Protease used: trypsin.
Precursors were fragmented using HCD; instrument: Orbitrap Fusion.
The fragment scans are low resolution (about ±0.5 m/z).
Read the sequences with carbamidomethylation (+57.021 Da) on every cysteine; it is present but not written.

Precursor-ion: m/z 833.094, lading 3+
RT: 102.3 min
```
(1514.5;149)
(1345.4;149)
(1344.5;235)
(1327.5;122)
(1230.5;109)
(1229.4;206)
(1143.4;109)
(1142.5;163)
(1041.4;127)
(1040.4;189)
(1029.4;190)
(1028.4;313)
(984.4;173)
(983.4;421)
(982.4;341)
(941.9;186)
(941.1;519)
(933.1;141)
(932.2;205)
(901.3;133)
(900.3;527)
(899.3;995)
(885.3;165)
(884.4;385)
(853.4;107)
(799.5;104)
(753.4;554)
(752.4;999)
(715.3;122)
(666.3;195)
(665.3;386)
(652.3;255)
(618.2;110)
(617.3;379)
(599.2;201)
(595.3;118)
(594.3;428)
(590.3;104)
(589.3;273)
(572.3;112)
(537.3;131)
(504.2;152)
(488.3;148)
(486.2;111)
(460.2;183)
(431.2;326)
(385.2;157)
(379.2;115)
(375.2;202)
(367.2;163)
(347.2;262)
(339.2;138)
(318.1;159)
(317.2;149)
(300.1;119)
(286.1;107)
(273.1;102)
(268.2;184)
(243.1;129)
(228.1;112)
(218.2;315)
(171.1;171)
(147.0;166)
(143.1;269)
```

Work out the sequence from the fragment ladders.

The 3+ precursor at m/z 833.094 corresponds to a neutral mass of 2496.260 Da.

The y ladder begins at 19.018 (water plus a proton) and is read from the C-terminus:
y1 147.0: +128.0 = K/Q
y2 218.2: +71.2 = A
y3 317.2: +99.0 = V
y4 431.2: +114.0 = N
y5 594.3: +163.1 = Y
y6 665.3: +71.0 = A
y7 752.4: +87.1 = S
y8 899.3: +146.9 = F
y9 1028.4: +129.1 = E
y10 1142.5: +114.1 = N
y11 1229.4: +86.9 = S
y12 1344.5: +115.1 = D
y14 1514.5: +170.0 = a mass that would fit A + V, or G + L/I
Last y -> MH+ (whole peptide): 982.8 = an unassigned stretch

Reading the b ions from the N-terminus, with a proton (1.007) as the start:
b2 171.1: +170.1 = a mass that would fit A + V, or G + L/I
b3 228.1: +57.0 = G
b4 375.2: +147.1 = F
b5 488.3: +113.1 = L/I
b6 617.3: +129.0 = E
b ion 884.4: +267.1 = an unassigned stretch
b ion 983.4: +99.0 = V
b ion 1040.4: +57.0 = G

Given the precursor mass, the b ion at 1040.4 and the y ion at 1344.5 break bonds that are 113.4 apart: L/I

Sequence with mass gaps: <170.1>GFLE<267.1>VGLDSNEFSAYNVA(K/Q). Mass does not tell L from I, so L stands for either.

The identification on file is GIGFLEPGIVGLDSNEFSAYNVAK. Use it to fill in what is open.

- GI: calculated 170.106, observed 170.1
- PGI: calculated 267.158, observed 267.1
Total: 2496.254 Da calculated, 2496.260 Da from the precursor.

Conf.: 0.99
Peak annotations:
752.4 → y7
899.3 → y8
753.4 → y7 13C
900.3 → y8 13C
941.1 → y18 2+
594.3 → y5
983.4 → b10
665.3 → y6
884.4 → b9
617.3 → b6
431.2 → y4
218.2 → y2
1028.4 → y9
589.3 → a6
143.1 → a2
347.2 → a4
1344.5 → y12
1229.4 → y11
375.2 → b4
599.2 → b6-H2O
666.3 → y6 13C
1029.4 → y9 13C
1040.4 → b11
460.2 → a5
984.4 → b10 13C
171.1 → b2
147.0 → y1
885.3 → b9 13C
1142.5 → y10
1514.5 → y14
317.2 → y3
1345.4 → y12 13C
488.3 → b5
1041.4 → b11 13C
300.1 → y3-NH3
595.3 → y5 13C
228.1 → b3
618.2 → b6 13C
1143.4 → y10 13C
1230.5 → y11 13C